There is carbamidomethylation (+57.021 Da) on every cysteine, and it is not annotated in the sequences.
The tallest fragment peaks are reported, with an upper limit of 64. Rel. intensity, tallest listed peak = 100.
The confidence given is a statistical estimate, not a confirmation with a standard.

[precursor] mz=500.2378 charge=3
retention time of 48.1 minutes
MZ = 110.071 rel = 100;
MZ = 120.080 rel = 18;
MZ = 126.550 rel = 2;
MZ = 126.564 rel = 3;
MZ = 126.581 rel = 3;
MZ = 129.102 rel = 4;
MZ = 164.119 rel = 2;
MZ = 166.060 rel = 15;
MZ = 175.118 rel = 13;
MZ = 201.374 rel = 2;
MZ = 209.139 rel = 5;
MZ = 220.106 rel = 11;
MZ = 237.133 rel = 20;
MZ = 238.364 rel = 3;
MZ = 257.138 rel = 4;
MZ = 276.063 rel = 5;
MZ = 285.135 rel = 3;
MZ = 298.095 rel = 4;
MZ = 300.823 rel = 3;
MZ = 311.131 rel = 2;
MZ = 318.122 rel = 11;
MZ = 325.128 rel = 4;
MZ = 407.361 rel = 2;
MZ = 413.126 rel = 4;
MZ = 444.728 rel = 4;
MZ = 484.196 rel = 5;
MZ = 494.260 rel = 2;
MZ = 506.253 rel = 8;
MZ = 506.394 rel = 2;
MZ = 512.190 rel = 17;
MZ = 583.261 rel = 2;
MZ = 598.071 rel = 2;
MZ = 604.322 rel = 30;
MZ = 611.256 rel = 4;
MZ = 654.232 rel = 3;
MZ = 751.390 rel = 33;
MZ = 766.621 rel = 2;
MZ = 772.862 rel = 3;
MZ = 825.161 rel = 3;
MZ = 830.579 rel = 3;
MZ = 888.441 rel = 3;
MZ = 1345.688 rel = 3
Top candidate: VHCDVHFGLVCR [firm]
Theoretical neutral mass: 1497.6969 Da | Precursor mass error: -3.6 ppm | Matched intensity: 77% | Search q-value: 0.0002 | Precursor neutral mass: 1497.692 Da | Residues the ladder does not order: V1-H2, C3-D4, G8-C11
Labelled peaks:
mz,ion
110.071,imm H
751.390,y6
604.322,y5
237.133,b2
120.080,imm F
512.190,b4
175.118,y1
318.122,y2-NH3
209.139,a2
276.063,CD internal
484.196,a4
413.126,HCD internal
257.138,HF-CO internal
298.095,HC internal
611.256,b5
444.728,y7++
888.441,y7
285.135,HF internal
494.260,y8++
583.261,a5

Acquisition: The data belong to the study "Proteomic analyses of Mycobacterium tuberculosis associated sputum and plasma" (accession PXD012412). The study's record names Mycobacterium tuberculosis and Homo sapiens. Cleavage enzyme: trypsin. How were the spectra acquired? On Q Exactive, using HCD.